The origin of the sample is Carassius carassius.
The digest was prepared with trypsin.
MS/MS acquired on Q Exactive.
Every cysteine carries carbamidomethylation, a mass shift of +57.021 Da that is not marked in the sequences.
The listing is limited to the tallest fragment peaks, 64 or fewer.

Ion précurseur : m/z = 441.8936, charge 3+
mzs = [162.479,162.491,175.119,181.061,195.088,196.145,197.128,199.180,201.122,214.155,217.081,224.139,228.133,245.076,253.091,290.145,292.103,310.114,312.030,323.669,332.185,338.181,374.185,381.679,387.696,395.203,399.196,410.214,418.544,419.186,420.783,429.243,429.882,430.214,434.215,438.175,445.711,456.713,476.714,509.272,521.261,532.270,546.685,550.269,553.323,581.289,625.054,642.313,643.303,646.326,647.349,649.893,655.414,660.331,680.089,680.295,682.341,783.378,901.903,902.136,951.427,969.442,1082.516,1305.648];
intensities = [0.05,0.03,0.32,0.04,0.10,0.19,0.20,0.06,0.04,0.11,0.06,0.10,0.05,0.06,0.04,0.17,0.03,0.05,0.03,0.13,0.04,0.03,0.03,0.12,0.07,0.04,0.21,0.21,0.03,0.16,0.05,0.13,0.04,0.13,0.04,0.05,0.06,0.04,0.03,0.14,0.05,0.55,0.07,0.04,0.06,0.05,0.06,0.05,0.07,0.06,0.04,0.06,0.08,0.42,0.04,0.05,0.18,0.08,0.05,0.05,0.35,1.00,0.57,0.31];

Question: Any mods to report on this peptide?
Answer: No, nothing to report.

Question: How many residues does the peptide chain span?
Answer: Length: 11 residues.

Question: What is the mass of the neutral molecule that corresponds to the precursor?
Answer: Evaluating 3 × (m/z − 1.00728) gives 1322.659 Da.

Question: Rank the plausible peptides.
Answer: {"QLIGDHQLEDR": "very strong"}

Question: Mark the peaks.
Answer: 175.119 is y1 | 290.145 is y2 | 419.186 is y3 | 532.270 is y4 | 660.331 is y5 | 399.196 is y6++ | 456.713 is y7++ | 969.442 is y8 | 1082.516 is y9 | 642.313 is y5-H2O | 643.303 is y5-NH3 | 951.427 is y8-H2O | 476.714 is y8-NH3++ | 224.139 is b2-H2O | 509.272 is b5-H2O | 646.326 is b6-H2O | 323.669 is b6-H2O++ | 387.696 is b7-H2O++ | 214.155 is a2 | 217.081 is internal ED-CO | 245.076 is internal ED | 253.091 is internal DH | 310.114 is internal GDH | 438.175 is internal GDHQ

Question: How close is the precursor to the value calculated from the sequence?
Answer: Theoretical m/z = 441.8932, thus error = +0.8 ppm.

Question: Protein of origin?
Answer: Synapsin-1 (LOC113054931, A0A6P6KYS6, Carassius auratus), residues 388 to 398 (other genes whose proteins hold it: 1).

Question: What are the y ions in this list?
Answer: y1, y2, y3, y4, y5, y6, y7, y8 and y9.

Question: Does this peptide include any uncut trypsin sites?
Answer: Zero.